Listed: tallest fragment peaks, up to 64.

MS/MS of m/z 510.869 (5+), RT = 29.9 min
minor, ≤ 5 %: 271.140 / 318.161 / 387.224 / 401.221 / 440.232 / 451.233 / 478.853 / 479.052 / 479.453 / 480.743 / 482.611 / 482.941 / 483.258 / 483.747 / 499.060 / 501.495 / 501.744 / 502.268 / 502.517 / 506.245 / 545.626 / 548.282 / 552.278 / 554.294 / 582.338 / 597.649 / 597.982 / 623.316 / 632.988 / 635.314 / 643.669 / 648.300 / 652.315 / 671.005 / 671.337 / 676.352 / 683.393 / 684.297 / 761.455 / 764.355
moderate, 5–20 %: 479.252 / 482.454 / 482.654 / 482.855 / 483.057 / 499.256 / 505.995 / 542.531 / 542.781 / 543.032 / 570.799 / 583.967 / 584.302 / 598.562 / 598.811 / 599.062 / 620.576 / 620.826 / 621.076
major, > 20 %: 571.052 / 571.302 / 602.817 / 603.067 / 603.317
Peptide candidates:
1. AAQIRNFDDENLIDKKNARRY [probable, 90%]
Modified residues: none
Formula: C109H176N36O35
Monoisotopic mass: 2549.3099 Da
Explained intensity: 12%
Species: Chlamydomonas reinhardtii
Precursor neutral mass: 2549.309 Da
Order not shown by the fragments: I4-R5, D9-L12, I13-Y21
Fragment matches: 582.34 y9 2+; 545.63 y13 3+; 583.97 y14 3+; 632.99 y15 3+; 671.01 y16 3+; 482.45 y19 5+; 271.14 b3; 401.22 b7 2+; 482.65 y19 5+ isotope; 482.86 y19 5+ 2nd isotope; 483.06 y19 5+ 3rd isotope; 584.30 y14 3+ isotope; 671.34 y16 3+ isotope

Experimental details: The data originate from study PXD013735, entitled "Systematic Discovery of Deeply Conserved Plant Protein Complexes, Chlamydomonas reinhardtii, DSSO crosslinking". Derived from Chlamydomonas reinhardtii. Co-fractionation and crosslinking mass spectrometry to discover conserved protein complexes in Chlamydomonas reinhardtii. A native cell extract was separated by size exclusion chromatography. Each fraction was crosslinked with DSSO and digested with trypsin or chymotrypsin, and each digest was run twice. Conditions of this sample: run type: fraction series; strain: UTEX 90; material: whole-cell native extract; treatment: DSSO crosslinking (0.5 mM, 1 hour); extract: size exclusion chromatography fraction of native extract; fraction: SEC fraction 16. Digestion was done with chymotrypsin. For these measurements the instrument was Orbitrap Fusion Lumos and fragmentation was done by CID.